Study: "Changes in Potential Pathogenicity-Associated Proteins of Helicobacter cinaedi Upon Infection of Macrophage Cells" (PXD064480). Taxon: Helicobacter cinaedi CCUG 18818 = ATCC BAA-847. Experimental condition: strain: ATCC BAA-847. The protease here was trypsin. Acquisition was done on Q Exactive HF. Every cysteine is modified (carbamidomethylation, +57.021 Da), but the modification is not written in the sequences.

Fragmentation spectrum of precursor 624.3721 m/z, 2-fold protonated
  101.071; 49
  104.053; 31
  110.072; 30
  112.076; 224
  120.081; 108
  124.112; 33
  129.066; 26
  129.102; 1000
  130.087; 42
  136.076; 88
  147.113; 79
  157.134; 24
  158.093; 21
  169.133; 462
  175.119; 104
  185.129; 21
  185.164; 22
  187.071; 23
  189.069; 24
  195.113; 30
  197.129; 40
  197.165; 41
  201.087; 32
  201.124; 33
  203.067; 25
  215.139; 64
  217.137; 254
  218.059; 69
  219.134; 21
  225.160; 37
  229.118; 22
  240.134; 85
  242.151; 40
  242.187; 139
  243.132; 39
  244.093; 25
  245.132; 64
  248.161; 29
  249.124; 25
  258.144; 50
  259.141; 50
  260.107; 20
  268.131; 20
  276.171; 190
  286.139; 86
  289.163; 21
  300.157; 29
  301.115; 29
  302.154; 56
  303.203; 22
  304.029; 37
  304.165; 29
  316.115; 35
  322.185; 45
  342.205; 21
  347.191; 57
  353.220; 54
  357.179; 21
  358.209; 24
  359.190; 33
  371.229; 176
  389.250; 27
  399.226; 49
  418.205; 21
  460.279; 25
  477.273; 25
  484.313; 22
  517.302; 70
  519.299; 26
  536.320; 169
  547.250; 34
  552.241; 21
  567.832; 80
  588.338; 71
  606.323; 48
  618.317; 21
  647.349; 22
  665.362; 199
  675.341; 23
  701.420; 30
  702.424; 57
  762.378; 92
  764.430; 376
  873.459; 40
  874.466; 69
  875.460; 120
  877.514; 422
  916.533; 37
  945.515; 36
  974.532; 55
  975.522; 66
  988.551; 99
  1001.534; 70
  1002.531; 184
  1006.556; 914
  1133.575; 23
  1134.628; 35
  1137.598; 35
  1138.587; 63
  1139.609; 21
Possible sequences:
  LKEIVEFITR, almost certain
PTMs: none | Calculated mass: 1246.7285 Da | Explained intensity: 36% | Bond coverage: 8 of 9 | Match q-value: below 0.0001 | Order taken from the database: I8-T9
Fragment assignments: immonium F (120.08); y1-NH3 (158.09); y1 (175.12); b2-NH3 (225.16); b2 (242.19); y2-NH3 (259.14); EIV internal (342.21); b3-H2O (353.22); b3 (371.23); y3 (389.25); b4 (484.31); y4 (536.32); y9²⁺ (567.83); y5-H2O (647.35); y5 (665.36); y6 (764.43); y7 (877.51); y8-H2O (988.55); y8 (1006.56)